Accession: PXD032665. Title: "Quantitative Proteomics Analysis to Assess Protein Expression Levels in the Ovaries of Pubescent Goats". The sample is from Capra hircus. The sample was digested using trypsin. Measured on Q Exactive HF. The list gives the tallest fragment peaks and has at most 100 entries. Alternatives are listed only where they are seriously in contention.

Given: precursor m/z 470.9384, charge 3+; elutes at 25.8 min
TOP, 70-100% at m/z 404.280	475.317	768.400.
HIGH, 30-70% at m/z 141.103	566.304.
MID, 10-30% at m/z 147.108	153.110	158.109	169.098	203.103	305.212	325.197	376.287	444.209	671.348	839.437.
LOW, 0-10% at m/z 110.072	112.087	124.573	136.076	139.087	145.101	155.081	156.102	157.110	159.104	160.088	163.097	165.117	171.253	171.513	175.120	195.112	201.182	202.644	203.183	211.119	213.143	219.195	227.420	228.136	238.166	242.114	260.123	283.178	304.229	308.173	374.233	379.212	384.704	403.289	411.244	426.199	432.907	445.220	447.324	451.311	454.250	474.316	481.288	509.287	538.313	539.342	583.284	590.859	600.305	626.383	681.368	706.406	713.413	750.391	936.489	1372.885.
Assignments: y2 +PS 203.103 | y3 +G 260.123 | y5 +PS 444.209 | y6 +R 600.305 | y7 +A 671.348 | y8 +P 768.400 | y8 2+ 384.704 | y9 +A 839.437 | y10 +P 936.489 | b1 +[+304.2054]-V 404.280 | b2 +A 475.317 | y3-H2O 242.114 | y5-H2O 426.199 | y6-NH3 583.284 | y8-H2O 750.391 | a1 376.287 | a2 447.324 | AP-CO internal 141.103 | GP internal 155.081 | AP internal 169.098 | PAR internal 325.197 | PARPSG internal 566.304 | Imm-R-NH3 112.087 | intact tag 305.212
Match: [+304.2054]-VAPAPARPSGPS
Assignment confidence: firm
Molecular formula: C55[13C]7H103N18[15N]O18; Precursor mass error: +0.0 ppm; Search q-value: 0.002; Order not fixed by the main ion series: P8-S9, P11-S12